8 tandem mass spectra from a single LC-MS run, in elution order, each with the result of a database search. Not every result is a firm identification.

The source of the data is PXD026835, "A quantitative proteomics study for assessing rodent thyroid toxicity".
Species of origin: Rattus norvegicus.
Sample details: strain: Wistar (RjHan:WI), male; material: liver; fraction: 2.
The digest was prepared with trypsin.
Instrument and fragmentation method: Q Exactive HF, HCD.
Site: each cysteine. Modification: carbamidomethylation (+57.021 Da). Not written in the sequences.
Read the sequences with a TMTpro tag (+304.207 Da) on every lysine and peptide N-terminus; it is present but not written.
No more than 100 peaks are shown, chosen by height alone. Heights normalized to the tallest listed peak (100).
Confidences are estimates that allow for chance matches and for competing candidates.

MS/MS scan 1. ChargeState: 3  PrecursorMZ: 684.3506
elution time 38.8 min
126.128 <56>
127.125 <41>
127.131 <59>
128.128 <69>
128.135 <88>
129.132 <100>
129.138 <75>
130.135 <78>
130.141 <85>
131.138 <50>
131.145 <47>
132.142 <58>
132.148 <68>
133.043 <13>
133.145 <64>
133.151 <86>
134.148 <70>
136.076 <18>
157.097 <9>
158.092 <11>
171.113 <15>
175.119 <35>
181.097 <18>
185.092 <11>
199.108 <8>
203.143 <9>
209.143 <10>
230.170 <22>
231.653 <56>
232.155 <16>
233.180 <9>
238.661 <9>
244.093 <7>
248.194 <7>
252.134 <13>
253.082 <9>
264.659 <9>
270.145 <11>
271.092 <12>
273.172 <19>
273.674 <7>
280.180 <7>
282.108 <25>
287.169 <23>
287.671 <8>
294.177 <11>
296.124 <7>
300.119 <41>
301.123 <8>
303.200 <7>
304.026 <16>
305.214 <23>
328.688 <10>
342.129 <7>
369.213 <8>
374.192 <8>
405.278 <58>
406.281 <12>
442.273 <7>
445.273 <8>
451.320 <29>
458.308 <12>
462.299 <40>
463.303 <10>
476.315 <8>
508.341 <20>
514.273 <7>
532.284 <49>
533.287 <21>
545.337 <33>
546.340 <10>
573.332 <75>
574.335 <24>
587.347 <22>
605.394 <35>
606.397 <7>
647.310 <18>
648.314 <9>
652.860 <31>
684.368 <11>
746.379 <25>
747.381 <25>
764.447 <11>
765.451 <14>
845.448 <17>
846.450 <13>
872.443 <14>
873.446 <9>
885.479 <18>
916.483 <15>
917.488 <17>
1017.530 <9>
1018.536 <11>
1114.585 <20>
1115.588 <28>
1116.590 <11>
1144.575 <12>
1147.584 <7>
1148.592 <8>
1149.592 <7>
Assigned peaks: 126.128 = reporter, 127.125 = reporter, 127.131 = reporter, 128.128 = reporter, 128.135 = reporter, 129.132 = reporter, 129.138 = reporter, 130.135 = reporter, 130.141 = reporter, 131.138 = reporter, 131.145 = reporter, 132.142 = reporter, 132.148 = reporter, 133.145 = reporter, 133.151 = reporter, 134.148 = reporter, 158.092 = y1-NH3+, 175.119 = y1+, 305.214 = cleaved tag, 445.273 = b2-CH4SO+, 514.273 = y4-H2O+, 532.284 = y4+, 533.287 = y4+ 13C, 573.332 = b3-CH4SO+, 574.335 = b3-CH4SO+ 13C, 647.310 = y5+, 648.314 = y5+ 13C, 746.379 = y6+, 747.381 = y6+ 13C, 845.448 = y7+, 846.450 = y7+ 13C, 872.443 = b6-CH4SO+, 873.446 = b6-CH4SO+ 13C, 916.483 = y8+, 917.488 = y8+ 13C, 1017.530 = y9+, 1018.536 = y9+ 13C, 1114.585 = y10+, 1115.588 = y10+ 13C, 1116.590 = y10+ 13C2
Sequences that fit:
#1 M[+15.9949]GQPSDPTAVVDQQTR picked at isotope +1 [very likely, 90%]
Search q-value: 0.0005
Neutral mass: 2050.030 Da (M+1 peak)

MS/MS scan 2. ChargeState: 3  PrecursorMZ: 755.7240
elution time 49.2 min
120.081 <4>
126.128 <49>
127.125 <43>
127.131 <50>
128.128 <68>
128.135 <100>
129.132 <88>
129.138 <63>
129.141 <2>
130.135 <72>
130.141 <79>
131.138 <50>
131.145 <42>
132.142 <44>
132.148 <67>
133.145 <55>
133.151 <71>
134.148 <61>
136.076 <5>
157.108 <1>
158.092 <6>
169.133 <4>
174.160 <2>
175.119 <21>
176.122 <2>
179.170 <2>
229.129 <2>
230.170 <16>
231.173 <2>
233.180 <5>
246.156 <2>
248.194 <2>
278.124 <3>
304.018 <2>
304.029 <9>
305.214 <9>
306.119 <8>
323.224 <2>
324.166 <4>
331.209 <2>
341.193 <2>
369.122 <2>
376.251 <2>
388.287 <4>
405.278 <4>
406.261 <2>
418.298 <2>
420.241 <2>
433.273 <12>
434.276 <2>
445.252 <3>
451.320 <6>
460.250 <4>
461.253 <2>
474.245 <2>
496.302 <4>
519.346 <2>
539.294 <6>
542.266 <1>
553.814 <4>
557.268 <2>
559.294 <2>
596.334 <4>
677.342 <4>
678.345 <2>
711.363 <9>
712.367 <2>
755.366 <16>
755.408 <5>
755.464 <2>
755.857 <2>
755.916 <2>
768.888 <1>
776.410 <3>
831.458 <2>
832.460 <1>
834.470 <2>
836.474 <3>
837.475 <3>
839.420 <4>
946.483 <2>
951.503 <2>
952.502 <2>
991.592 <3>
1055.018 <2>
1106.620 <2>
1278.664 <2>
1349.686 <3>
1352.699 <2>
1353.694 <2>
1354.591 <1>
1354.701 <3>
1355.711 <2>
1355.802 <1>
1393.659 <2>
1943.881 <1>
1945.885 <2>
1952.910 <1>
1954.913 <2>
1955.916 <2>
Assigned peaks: 120.081 = imm F, 126.128 = reporter, 127.125 = reporter, 127.131 = reporter, 128.128 = reporter, 128.135 = reporter, 129.132 = reporter, 129.138 = reporter, 129.141 = reporter, 130.135 = reporter, 130.141 = reporter, 131.138 = reporter, 131.145 = reporter, 132.142 = reporter, 132.148 = reporter, 133.145 = reporter, 133.151 = reporter, 134.148 = reporter, 136.076 = imm Y, 157.108 = y1-H2O+, 158.092 = y1-NH3+, 175.119 = y1+, 176.122 = y1+ 13C, 229.129 = y2-NH3+, 246.156 = y2+, 305.214 = cleaved tag, 405.278 = a1+, 433.273 = b1+, 434.276 = b1+ 13C, 445.252 = y4+, 496.302 = y6++, 542.266 = y5-NH3+, 553.814 = y7++, 559.294 = y5+, 596.334 = b2+, 711.363 = b3+, 712.367 = b3+ 13C, 768.888 = y11-NH3++, 839.420 = b4+, 991.592 = y6+, 1106.620 = y7+, 1278.664 = y9+
Sequences that fit:
#1 QYDQFGDDKNQAAR picked at isotope +1 [near certain, 99%]
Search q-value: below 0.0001
Source protein: DnaJ (Hsp40) homolog, subfamily B, member 12 (Dnajb12, Q5FVC4)
Protein's organism: Rattus norvegicus
Neutral mass: 2264.150 Da (M+1 peak)

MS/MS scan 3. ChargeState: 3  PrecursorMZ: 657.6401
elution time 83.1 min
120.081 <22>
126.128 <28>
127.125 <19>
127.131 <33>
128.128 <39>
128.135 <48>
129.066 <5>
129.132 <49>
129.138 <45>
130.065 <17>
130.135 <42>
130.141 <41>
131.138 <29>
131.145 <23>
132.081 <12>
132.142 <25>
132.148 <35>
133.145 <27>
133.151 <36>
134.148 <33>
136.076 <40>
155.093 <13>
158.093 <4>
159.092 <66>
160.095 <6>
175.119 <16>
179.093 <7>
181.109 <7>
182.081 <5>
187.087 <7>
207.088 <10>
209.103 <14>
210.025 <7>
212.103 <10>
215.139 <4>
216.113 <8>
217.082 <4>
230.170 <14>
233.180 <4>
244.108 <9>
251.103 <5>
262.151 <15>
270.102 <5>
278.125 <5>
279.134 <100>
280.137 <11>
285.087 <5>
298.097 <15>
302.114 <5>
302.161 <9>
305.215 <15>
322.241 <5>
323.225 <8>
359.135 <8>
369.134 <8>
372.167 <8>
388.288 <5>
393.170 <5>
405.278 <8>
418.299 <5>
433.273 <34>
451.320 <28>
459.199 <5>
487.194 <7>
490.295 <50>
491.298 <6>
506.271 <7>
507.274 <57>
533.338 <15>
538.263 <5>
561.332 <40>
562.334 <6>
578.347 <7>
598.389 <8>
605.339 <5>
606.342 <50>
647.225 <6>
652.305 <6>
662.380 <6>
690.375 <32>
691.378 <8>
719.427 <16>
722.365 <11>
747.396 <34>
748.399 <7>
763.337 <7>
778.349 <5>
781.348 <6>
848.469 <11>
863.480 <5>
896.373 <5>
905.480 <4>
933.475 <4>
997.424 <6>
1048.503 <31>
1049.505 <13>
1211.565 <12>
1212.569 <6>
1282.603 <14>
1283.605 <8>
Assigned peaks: 126.128 = reporter, 127.125 = reporter, 127.131 = reporter, 128.128 = reporter, 128.135 = reporter, 129.066 = int(GA), 129.132 = reporter, 129.138 = reporter, 130.135 = reporter, 130.141 = reporter, 131.138 = reporter, 131.145 = reporter, 132.142 = reporter, 132.148 = reporter, 133.145 = reporter, 133.151 = reporter, 134.148 = reporter, 136.076 = imm Y, 159.092 = imm W, 160.095 = imm W 13C, 181.109 = int(AH-CO), 182.081 = y1+, 209.103 = int(AH), 216.113 = int(GW-CO), 244.108 = int(GW), 270.102 = int(HC-CO), 279.134 = y2+, 280.137 = y2+ 13C, 298.097 = int(HC), 302.114 = int(WD), 305.215 = cleaved tag, 359.135 = int(GWD), 369.134 = int(AHC), 372.167 = int(YAH), 405.278 = a1+, 433.273 = b1+, 487.194 = int(DYAH), 490.295 = b2+, 491.298 = b2+ 13C, 533.338 = a3+, 561.332 = b3+, 562.334 = b3+ 13C, 662.380 = a4+, 690.375 = b4+, 691.378 = b4+ 13C, 747.396 = b5+, 748.399 = b5+ 13C, 781.348 = b11-H2O++, 905.480 = a6+, 933.475 = b6+, 1048.503 = b7+, 1049.505 = b7+ 13C, 1211.565 = b8+, 1212.569 = b8+ 13C, 1282.603 = b9+, 1283.605 = b9+ 13C
Sequences that fit:
#1 QGAEGWDYAHCLPY [near certain, 99%]
Error: +1.6 ppm
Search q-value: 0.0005
Source protein: Choline dehydrogenase, mitochondrial (Chdh, Q6UPE0)
Protein's organism: Rattus norvegicus
Neutral mass: 1969.898 Da
Termini: one end was not made by the enzyme

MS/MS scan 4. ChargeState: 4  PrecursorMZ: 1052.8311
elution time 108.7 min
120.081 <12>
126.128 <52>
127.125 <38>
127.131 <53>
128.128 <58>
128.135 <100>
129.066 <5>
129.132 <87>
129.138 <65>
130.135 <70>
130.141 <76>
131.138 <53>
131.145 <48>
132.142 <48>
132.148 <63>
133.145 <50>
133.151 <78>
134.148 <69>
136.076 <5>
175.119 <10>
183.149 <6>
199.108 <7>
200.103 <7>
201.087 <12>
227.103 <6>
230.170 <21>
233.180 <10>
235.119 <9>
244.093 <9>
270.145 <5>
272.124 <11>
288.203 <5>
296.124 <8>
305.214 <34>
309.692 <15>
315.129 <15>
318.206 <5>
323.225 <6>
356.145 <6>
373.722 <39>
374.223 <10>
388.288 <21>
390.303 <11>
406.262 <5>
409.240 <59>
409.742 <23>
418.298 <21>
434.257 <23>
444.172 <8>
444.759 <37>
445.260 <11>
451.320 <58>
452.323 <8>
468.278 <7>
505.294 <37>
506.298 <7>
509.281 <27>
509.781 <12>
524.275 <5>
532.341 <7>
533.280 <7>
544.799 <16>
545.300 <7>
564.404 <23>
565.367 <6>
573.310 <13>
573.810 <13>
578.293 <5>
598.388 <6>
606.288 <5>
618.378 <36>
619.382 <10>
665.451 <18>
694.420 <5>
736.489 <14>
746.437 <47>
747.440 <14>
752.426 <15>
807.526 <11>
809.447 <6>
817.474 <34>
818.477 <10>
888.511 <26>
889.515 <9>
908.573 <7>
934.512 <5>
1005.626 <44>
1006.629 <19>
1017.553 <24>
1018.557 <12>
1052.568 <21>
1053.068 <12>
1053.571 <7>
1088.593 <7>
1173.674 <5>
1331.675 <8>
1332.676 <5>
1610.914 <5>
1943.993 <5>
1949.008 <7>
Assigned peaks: 120.081 = imm F, 126.128 = reporter, 127.125 = reporter, 127.131 = reporter, 128.128 = reporter, 128.135 = reporter, 129.132 = reporter, 129.138 = reporter, 130.135 = reporter, 130.141 = reporter, 131.138 = reporter, 131.145 = reporter, 132.142 = reporter, 132.148 = reporter, 133.145 = reporter, 133.151 = reporter, 134.148 = reporter, 200.103 = int(AGA), 244.093 = int(GAD), 270.145 = int(PTA), 272.124 = int(AAE), 305.214 = cleaved tag, 315.129 = int(AGAD), 356.145 = int(PEE), 406.262 = a1+, 434.257 = b1+, 451.320 = y1+, 452.323 = y1+ 13C, 505.294 = b2+, 506.298 = b2+ 13C, 564.404 = y2+, 606.288 = int(PEELH), 618.378 = b3+, 619.382 = b3+ 13C, 665.451 = y3+, 694.420 = int(NFK), 736.489 = y4+, 746.437 = b4+, 747.440 = b4+ 13C, 807.526 = y5+, 809.447 = int(DNFK), 817.474 = b5+, 818.477 = b5+ 13C, 888.511 = b6+, 889.515 = b6+ 13C, 908.573 = y6+, 1005.626 = y7+, 1006.629 = y7+ 13C, 1017.553 = b7+, 1018.557 = b7+ 13C, 1088.593 = b8+, 1331.675 = b11+, 1332.676 = b11+ 13C, 1610.914 = y12+
Sequences that fit:
#1 EALQAAEAGADLVMLDNFKPEELHPTAATLK picked at isotope +2 [near certain, 98%]
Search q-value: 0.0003
Source protein: Nicotinate-nucleotide pyrophosphorylase [carboxylating] (Qprt, Q5I0M2)
Protein's organism: Rattus norvegicus
Neutral mass: 4207.295 Da (M+2 peak)

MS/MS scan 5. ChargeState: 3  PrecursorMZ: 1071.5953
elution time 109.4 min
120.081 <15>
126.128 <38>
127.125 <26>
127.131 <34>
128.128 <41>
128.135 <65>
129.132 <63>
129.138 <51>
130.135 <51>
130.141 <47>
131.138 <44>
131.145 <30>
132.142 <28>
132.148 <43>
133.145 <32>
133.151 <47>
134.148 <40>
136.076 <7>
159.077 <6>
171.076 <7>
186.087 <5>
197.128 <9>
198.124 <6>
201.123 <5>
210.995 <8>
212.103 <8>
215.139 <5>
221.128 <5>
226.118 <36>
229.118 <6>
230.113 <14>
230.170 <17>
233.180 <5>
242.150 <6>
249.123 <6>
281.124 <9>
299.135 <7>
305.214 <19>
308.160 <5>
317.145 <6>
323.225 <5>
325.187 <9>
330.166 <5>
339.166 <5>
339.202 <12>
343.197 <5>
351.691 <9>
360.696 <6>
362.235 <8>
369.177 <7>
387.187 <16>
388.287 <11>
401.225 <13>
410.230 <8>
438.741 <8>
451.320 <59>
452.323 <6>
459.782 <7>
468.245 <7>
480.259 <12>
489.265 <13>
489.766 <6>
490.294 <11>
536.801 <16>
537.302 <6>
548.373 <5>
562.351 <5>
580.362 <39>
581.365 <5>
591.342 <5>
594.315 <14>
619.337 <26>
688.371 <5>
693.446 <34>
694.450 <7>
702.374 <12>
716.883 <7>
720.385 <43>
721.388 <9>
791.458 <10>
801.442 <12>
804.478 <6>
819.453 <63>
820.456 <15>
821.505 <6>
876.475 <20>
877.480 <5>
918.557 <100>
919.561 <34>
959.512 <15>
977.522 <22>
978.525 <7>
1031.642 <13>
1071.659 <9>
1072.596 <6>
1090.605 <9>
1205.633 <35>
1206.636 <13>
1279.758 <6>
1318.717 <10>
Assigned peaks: 120.081 = imm F, 126.128 = reporter, 127.125 = reporter, 127.131 = reporter, 128.128 = reporter, 128.135 = reporter, 129.132 = reporter, 129.138 = reporter, 130.135 = reporter, 130.141 = reporter, 131.138 = reporter, 131.145 = reporter, 132.142 = reporter, 132.148 = reporter, 133.145 = reporter, 133.151 = reporter, 134.148 = reporter, 159.077 = int(GT), 186.087 = int(GGA), 197.128 = int(TL-H2O), 198.124 = int(PQ-CO), 201.123 = int(TV), 212.103 = int(TQ-H2O), 215.139 = int(TL), 221.128 = int(TF-CO), 226.118 = int(PQ), 229.118 = int(LD), 230.113 = int(TQ), 242.150 = int(QI), 249.123 = int(TF), 299.135 = int(STQ-H2O), 305.214 = cleaved tag, 317.145 = int(STQ), 325.187 = int(TQI-H2O), 330.166 = int(ETV), 339.202 = int(LPQ), 343.197 = int(TQI), 362.235 = b1+, 387.187 = int(ETVG), 451.320 = y1+, 452.323 = y1+ 13C, 459.782 = y5++, 468.245 = int(PQLE), 490.294 = b2+, 562.351 = y2-H2O+, 580.362 = y2+, 581.365 = y2+ 13C, 591.342 = a3+, 619.337 = b3+, 693.446 = y3+, 694.450 = y3+ 13C, 702.374 = b4-H2O+, 720.385 = b4+, 721.388 = b4+ 13C, 791.458 = a5+, 801.442 = b5-H2O+, 804.478 = y4-NH3+, 819.453 = b5+, 820.456 = b5+ 13C, 821.505 = y4+, 876.475 = b6+, 877.480 = b6+ 13C, 918.557 = y5+, 919.561 = y5+ 13C, 959.512 = b7-H2O+, 977.522 = b7+, 978.525 = b7+ 13C, 1031.642 = y6+, 1090.605 = b8+, 1205.633 = b9+, 1206.636 = b9+ 13C, 1279.758 = y8+, 1318.717 = b10+
Sequences that fit:
#1 GQETVGTLDLGGASTQITFLPQLEK picked at isotope +1 [near certain, 98%]
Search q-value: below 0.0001
Source protein: Ectonucleoside triphosphate diphosphohydrolase 5 (Entpd5, Q6P6S9)
Protein's organism: Rattus norvegicus
Neutral mass: 3211.764 Da (M+1 peak)

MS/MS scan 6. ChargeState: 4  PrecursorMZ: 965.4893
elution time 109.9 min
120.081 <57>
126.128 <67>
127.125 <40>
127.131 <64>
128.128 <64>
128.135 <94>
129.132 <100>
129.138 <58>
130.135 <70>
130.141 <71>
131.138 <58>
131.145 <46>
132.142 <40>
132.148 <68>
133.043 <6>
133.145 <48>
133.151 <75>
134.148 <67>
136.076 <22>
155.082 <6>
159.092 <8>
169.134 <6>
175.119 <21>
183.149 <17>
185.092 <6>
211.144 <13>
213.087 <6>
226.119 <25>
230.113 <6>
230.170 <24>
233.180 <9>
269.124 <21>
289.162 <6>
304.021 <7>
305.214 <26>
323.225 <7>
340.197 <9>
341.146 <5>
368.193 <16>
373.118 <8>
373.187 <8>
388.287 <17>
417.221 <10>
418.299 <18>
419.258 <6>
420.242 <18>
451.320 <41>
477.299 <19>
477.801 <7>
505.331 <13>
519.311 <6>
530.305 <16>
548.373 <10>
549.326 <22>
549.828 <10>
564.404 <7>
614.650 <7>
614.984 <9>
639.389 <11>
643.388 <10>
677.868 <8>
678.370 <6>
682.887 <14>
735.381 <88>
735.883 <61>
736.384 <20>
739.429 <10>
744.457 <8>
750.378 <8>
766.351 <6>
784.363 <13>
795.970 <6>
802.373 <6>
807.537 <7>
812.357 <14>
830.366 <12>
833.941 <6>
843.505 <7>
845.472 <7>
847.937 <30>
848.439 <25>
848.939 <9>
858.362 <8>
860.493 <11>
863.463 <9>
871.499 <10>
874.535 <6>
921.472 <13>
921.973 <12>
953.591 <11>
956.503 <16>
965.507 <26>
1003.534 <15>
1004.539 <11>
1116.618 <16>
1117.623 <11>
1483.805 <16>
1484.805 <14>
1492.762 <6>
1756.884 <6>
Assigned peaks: 120.081 = imm F, 126.128 = reporter, 127.125 = reporter, 127.131 = reporter, 128.128 = reporter, 128.135 = reporter, 129.132 = reporter, 129.138 = reporter, 130.135 = reporter, 130.141 = reporter, 131.138 = reporter, 131.145 = reporter, 132.142 = reporter, 132.148 = reporter, 133.043 = imm C(cam), 133.145 = reporter, 133.151 = reporter, 134.148 = reporter, 175.119 = y1+, 226.119 = int(APG), 269.124 = int(PGN), 289.162 = y2+, 305.214 = cleaved tag, 341.146 = int(DPQ), 368.193 = int(PGNV), 373.118 = int(PCD), 373.187 = int(PQF), 417.221 = y3+, 477.299 = b3++, 477.801 = b3++ 13C, 530.305 = y4+, 549.326 = b5++, 549.828 = b5++ 13C, 643.388 = y5+, 677.868 = b7++, 678.370 = b7++ 13C, 735.381 = b8++, 735.883 = b8++ 13C, 736.384 = b8++ 13C2, 843.505 = y7+, 847.937 = b10++, 848.439 = b10++ 13C, 848.939 = b10++ 13C2, 921.472 = b11++, 921.973 = b11++ 13C, 953.591 = b3+, 1003.534 = y8+, 1004.539 = y8+ 13C, 1116.618 = y9+, 1117.623 = y9+ 13C, 1483.805 = y13+, 1484.805 = y13+ 13C
Sequences that fit:
#1 KTN[+0.9840]GSPCDPQFIMGCAPGNVICSIILQNR picked at isotope +2 [very likely, 90%]
Source protein: Cytochrome P450 2C13, male-specific (Cyp2c13, P20814)
Protein's organism: Rattus norvegicus
Neutral mass: 3857.928 Da (M+2 peak)

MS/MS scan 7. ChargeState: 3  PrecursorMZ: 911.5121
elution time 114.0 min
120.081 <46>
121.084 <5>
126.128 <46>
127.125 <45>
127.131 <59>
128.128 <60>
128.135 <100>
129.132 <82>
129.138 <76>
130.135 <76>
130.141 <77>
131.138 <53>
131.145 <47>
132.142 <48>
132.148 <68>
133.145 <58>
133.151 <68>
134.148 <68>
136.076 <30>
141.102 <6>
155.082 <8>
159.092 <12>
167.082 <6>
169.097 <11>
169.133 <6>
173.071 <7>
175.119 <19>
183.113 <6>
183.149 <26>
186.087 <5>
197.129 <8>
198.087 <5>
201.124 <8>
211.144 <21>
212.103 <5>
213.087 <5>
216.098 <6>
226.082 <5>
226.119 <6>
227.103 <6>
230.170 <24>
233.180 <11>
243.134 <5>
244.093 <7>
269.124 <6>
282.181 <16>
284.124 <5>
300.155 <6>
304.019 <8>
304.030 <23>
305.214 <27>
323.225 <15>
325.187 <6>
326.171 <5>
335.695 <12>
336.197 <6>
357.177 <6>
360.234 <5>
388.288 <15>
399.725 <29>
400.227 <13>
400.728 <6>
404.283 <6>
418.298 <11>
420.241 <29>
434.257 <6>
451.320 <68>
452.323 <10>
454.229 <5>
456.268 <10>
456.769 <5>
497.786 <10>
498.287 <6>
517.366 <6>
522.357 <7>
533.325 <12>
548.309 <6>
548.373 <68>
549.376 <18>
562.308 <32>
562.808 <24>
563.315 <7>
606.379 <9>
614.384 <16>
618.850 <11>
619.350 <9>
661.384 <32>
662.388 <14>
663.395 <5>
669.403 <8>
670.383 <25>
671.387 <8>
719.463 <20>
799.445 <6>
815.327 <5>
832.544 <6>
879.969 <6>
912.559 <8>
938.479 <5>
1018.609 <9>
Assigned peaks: 120.081 = imm F, 121.084 = imm F 13C, 126.128 = reporter, 127.125 = reporter, 127.131 = reporter, 128.128 = reporter, 128.135 = reporter, 129.132 = reporter, 129.138 = reporter, 130.135 = reporter, 130.141 = reporter, 131.138 = reporter, 131.145 = reporter, 132.142 = reporter, 132.148 = reporter, 133.145 = reporter, 133.151 = reporter, 134.148 = reporter, 136.076 = imm Y, 282.181 = int(PLA), 305.214 = cleaved tag, 325.187 = int(PLN), 335.695 = b3++, 336.197 = b3++ 13C, 357.177 = int(LNE), 420.241 = b1+, 451.320 = y1+, 452.323 = y1+ 13C, 454.229 = int(PLNE), 497.786 = b6++, 498.287 = b6++ 13C, 533.325 = b2+, 548.373 = y2+, 549.376 = y2+ 13C, 562.308 = b7++, 562.808 = b7++ 13C, 563.315 = b7++ 13C2, 618.850 = b8++, 619.350 = b8++ 13C, 670.383 = b3+, 671.387 = b3+ 13C
Sequences that fit:
#1 N[+0.9840]LHPLNELFPLAYIEDPK [near certain, 99%]
Error: +2.3 ppm
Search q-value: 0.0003
Neutral mass: 2731.514 Da

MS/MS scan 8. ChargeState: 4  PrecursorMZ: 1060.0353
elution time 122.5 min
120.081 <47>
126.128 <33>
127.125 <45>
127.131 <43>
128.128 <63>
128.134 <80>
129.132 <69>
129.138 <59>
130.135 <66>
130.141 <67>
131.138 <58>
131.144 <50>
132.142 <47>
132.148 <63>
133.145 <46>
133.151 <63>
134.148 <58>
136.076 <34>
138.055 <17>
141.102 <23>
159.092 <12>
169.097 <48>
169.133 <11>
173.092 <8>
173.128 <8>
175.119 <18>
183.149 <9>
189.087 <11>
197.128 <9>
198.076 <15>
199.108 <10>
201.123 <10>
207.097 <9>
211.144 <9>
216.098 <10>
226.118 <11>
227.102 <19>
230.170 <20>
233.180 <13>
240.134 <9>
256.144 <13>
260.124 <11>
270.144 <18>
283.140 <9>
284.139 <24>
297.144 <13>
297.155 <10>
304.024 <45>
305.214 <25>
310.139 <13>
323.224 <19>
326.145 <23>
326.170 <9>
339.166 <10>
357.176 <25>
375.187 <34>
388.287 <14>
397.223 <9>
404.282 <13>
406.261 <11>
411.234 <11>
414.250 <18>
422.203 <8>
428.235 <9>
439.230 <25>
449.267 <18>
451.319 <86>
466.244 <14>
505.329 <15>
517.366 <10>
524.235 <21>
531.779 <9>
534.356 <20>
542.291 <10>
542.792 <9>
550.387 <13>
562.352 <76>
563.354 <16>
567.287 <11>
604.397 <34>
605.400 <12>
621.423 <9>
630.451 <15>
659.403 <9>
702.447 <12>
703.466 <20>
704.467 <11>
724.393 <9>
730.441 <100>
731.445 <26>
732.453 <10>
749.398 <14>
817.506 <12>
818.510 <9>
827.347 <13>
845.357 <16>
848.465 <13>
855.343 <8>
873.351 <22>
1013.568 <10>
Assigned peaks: 120.081 = imm F, 126.128 = reporter, 127.125 = reporter, 127.131 = reporter, 128.128 = reporter, 128.134 = reporter, 129.132 = reporter, 129.138 = reporter, 130.135 = reporter, 130.141 = reporter, 131.138 = reporter, 131.144 = reporter, 132.142 = reporter, 132.148 = reporter, 133.145 = reporter, 133.151 = reporter, 134.148 = reporter, 159.092 = imm W, 189.087 = y2-H2O+, 207.097 = y2+, 260.124 = y3-H2O+, 270.144 = int(PAT), 283.140 = int(PQG), 305.214 = cleaved tag, 326.145 = int(PGGN), 357.176 = y4-H2O+, 375.187 = y4+, 397.223 = int(PWL), 439.230 = int(PGGNL), 449.267 = b2+, 524.235 = int(PPEAE), 534.356 = a3+, 562.352 = b3+, 563.354 = b3+ 13C, 567.287 = int(PQGVNA), 659.403 = b4+, 702.447 = a5+, 730.441 = b5+, 731.445 = b5+ 13C, 732.453 = b5+ 13C2, 1013.568 = b7+
Sequences that fit:
#1 SGLPAPWLSLSGDDSGDLLPGGNLPPEAEPQGVNAFPATS picked at isotope +2 [toss-up, 60%]
#2 something unlisted [toss-up, 40%]
Neutral mass: 4236.112 Da (M+2 peak)